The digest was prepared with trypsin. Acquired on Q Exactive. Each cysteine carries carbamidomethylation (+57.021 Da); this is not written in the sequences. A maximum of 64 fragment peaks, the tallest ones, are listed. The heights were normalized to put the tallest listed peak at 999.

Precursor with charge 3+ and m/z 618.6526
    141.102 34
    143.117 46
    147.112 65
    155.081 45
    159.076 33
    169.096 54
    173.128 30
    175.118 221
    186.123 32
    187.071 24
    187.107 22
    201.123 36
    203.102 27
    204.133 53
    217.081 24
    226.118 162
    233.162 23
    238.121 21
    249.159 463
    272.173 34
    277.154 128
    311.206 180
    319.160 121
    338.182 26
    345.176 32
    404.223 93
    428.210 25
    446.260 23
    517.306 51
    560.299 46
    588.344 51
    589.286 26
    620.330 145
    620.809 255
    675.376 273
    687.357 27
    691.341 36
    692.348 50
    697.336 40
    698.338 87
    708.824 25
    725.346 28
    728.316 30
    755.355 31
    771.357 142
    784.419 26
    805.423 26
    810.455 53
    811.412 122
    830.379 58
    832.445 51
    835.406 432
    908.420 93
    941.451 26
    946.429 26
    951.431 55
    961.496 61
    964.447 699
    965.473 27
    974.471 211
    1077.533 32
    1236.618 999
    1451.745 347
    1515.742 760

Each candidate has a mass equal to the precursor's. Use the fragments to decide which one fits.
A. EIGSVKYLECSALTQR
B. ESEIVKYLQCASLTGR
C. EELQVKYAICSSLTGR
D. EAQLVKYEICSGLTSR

A. Count the b and y ions that match: 9 for A, 2 for B, 3 for C and 4 for D.

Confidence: high, 99%
Fragment annotation: 175.118 = y(1), 404.223 = y(3), 517.306 = y(4), 588.344 = y(5), 620.809 = y(10)(2+), 675.376 = y(6), 835.406 = y(7), 946.429 = y(8)-H2O, 964.447 = y(8), 1077.533 = y(9)